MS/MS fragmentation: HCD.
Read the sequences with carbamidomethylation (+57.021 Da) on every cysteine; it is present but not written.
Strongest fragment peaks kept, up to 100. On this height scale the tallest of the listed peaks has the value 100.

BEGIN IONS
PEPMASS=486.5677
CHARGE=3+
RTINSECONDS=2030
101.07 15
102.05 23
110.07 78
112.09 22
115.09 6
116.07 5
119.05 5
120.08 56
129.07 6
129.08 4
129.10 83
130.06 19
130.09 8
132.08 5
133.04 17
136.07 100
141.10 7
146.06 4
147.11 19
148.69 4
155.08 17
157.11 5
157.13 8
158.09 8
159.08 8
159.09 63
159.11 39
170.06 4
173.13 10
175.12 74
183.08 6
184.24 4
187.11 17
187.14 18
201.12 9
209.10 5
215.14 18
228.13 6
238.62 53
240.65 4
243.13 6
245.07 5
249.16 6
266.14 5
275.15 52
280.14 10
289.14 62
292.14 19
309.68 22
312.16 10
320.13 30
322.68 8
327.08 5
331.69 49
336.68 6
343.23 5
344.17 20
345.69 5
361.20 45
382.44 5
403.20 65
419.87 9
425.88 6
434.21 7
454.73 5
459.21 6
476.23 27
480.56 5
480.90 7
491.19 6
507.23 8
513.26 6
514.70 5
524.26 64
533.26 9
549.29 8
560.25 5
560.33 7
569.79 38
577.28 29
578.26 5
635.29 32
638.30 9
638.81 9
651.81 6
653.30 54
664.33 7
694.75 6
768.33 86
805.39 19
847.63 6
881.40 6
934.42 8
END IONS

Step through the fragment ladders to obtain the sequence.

With m/z 486.5677 and charge 3+, the precursor has a neutral mass of 1456.681 Da.

y series, read from the C-terminus, starting from water plus a proton (19.018):
y1 175.12: +156.10 = R
y2 361.20: +186.08 = W
y3 524.26: +163.06 = Y
y4 653.30: +129.04 = E
y5 768.33: +115.03 = D
MH+ - last y ion: 689.36 = unidentified residues

b ions, from the N-terminus, starting at a proton (1.007):
b? 183.08: +182.07 = unidentified residues
b? 320.13: +137.05 = H
b? 476.23: +156.10 = R
b? 577.28: +101.05 = T
b? 805.39: +228.11 = tentatively D + L/I, or E + V, or M + P, order unknown
b? 934.42: +129.03 = E
From the final b ion to the whole peptide (MH+ minus water): 505.26 = unidentified residues

From b 577.28, y 768.33 and the neutral mass: 113.09 = L/I

Combined: [182.07 Da]HRTLDEYWR. These steps give only the mass of each gap. Read L as L or I.

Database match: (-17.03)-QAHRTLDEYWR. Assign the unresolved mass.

182.07 = (-17.03)-QA (calculated 182.069)
The whole peptide comes to 1456.685 Da, against 1456.681 measured.

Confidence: 99%
Peak identities: 101.07 (imm(Q)), 102.05 (imm(E)), 110.07 (imm(H)), 112.09 (imm(R-NH3)), 136.07 (imm(Y)), 155.08 (a2), 157.11 (y1-H2O), 158.09 (y1-NH3), 159.09 (imm(W)), 175.12 (y1), 183.08 (b2), 187.14 (int TL-CO), 209.10 (int AH), 215.14 (int TL), 238.62 (b4++), 245.07 (int DE), 280.14 (b5-H2O++), 289.14 (b5++), 292.14 (a3), 320.13 (b3), 336.68 (b6-H2O++), 344.17 (y2-NH3), 345.69 (b6++), 361.20 (y2), 403.20 (b7++), 425.88 (y9+++), 459.21 (b4-NH3), 476.23 (b4), 480.56 (parent-H2O+++), 507.23 (y3-NH3), 524.26 (y3), 560.25 (b5-NH3), 569.79 (y8++), 577.28 (b5), 635.29 (y4-H2O), 638.30 (y9++), 638.81 (y9++ isotope), 653.30 (y4), 768.33 (y5), 805.39 (b7), 934.42 (b8)